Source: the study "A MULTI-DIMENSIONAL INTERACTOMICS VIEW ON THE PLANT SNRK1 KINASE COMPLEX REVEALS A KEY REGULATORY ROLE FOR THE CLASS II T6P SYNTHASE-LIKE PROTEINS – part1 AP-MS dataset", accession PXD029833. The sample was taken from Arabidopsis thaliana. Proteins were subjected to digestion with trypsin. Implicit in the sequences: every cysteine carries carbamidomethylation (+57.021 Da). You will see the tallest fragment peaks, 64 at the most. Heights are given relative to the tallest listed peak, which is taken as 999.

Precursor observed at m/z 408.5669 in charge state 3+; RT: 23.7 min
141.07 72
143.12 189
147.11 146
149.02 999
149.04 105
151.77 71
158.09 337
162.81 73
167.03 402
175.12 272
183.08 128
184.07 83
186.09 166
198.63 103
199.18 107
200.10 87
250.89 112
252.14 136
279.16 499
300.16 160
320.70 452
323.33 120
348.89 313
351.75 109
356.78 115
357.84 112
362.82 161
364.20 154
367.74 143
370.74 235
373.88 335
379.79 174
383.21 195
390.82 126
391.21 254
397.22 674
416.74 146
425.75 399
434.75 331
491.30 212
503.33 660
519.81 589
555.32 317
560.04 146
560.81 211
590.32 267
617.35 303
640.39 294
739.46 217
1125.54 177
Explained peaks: 175.12 -> y1 +R, 503.33 -> y4 +SLK, 640.39 -> y5 +H, 320.70 -> y5++, 739.46 -> y6 +V, 434.75 -> y7++ +E, 491.30 -> y8++ +L, 519.81 -> y9++ +G, 555.32 -> y10++ +A, 186.09 -> b2 +NA, 425.75 -> y7-H2O++, 158.09 -> a2, 300.16 -> internal GLE
Top hit: NAGLEVHSLKR
P(correct): 99%
Modified residues: none
Chemical formula: C52H90N18O16
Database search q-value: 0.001
Observed mass: 1222.679 Da